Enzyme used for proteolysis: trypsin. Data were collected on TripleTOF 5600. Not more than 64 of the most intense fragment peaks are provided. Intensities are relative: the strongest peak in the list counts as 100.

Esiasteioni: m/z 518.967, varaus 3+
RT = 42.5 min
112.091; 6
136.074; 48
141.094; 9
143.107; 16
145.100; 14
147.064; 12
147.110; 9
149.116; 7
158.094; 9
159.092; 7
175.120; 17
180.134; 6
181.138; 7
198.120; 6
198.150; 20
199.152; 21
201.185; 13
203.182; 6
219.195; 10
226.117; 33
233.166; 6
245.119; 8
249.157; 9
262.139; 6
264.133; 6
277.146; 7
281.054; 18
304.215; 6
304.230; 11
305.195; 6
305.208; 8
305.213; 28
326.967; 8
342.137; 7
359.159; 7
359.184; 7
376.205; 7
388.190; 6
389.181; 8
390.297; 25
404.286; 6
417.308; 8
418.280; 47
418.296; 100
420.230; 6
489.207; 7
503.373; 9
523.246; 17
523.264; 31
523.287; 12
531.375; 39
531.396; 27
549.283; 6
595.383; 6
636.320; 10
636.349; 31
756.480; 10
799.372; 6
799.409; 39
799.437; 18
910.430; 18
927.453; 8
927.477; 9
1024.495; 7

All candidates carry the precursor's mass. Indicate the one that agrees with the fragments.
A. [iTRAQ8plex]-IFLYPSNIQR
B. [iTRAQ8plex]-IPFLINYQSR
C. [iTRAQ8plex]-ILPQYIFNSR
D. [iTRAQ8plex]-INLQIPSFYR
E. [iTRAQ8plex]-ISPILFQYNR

C

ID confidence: 0.99
Annotation: 136.07 [imm. Y] | 158.09 [y1-NH3] | 175.12 [y1] | 226.12 [internal PQ] | 262.14 [y4^2+] | 305.21 [tag ion] | 389.18 [internal PQY] | 390.30 [a1] | 418.30 [b1] | 523.26 [y4] | 531.38 [b2] | 636.35 [y5] | 756.48 [b4] | 799.41 [y6] | 910.43 [y7-NH3] | 927.48 [y7]